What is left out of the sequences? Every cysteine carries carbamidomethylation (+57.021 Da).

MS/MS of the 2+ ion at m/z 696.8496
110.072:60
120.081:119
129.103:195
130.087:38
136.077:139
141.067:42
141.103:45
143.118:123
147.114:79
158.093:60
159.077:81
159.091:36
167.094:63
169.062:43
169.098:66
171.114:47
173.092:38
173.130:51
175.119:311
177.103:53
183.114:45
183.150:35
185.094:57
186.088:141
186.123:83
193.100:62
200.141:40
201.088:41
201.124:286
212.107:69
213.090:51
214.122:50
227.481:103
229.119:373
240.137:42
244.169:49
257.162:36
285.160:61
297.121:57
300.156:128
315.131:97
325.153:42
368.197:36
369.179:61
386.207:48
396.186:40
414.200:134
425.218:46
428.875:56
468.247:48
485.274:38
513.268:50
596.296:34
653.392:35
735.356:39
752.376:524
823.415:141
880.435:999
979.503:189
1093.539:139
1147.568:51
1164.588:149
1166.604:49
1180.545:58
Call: VEANVGAPMVSYR, 0.99
Modified residues: none | Theoretical neutral mass: 1391.6867 Da | Bond coverage: 8 of 12 | Order not shown by the fragments: V1-E2, P8-V10, S11-Y12
Peak identities: 880.435 = y8, 752.376 = y6, 229.119 = b2, 175.119 = y1, 201.124 = a2, 979.503 = y9, 1164.588 = y11, 823.415 = y7, 186.088 = int(AN), 1093.539 = y10, 136.077 = immonium Y, 414.200 = b4, 300.156 = b3, 315.131 = int(EAN), 169.098 = int(AP), 158.093 = y1-NH3, 297.121 = int(EAN-H2O), 1147.568 = y11-NH3, 513.268 = b5, 386.207 = a4, 425.218 = y3, 141.103 = int(AP-CO), 201.088 = int(EA), 396.186 = b4-H2O, 735.356 = y6-NH3, 485.274 = a5, 173.092 = int(EA-CO)

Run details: The proteins underwent trypsin digestion. Instrument: Q Exactive HF, HCD.